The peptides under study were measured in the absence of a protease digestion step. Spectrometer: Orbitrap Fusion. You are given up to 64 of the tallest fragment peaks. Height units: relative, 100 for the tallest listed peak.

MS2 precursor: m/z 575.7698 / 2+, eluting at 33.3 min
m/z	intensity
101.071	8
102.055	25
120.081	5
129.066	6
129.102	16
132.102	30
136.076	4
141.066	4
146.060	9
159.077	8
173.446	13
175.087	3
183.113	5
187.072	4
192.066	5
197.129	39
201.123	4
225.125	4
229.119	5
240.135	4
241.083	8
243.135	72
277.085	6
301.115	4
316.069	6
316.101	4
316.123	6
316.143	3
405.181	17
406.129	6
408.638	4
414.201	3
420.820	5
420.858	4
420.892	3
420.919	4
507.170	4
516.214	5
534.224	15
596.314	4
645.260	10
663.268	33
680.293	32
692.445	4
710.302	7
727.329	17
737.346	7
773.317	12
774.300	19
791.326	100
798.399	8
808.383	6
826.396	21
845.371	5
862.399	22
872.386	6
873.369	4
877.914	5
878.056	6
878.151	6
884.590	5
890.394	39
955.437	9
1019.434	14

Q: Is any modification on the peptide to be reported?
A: Yes. Present: oxidation on M3.

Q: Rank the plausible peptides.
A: KEM[+15.9949]EEQVEI
Estimated confidence: 0.99

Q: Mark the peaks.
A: {"791.33": "b6", "243.14": "y2-H2O", "890.39": "b7", "663.27": "b5", "132.10": "y1", "102.06": "imm(E)", "862.40": "a7", "826.40": "b7-CH4SO", "774.30": "b6-NH3", "727.33": "b6-CH4SO", "405.18": "b3", "534.22": "b4", "1019.43": "b8", "773.32": "b6-H2O", "645.26": "b5-H2O", "955.44": "b8-CH4SO", "101.07": "imm(Q)", "406.13": "internal EM[+15.9949]E", "872.39": "b7-H2O", "277.09": "internal EM[+15.9949]", "229.12": "internal VE", "516.21": "b4-H2O", "873.37": "b7-NH3", "240.14": "b2-H2O", "201.12": "internal VE-CO"}

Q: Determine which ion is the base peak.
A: m/z 791.326 is due to b6, that is, the first 6 residues (KEMEEQ), charge 1+.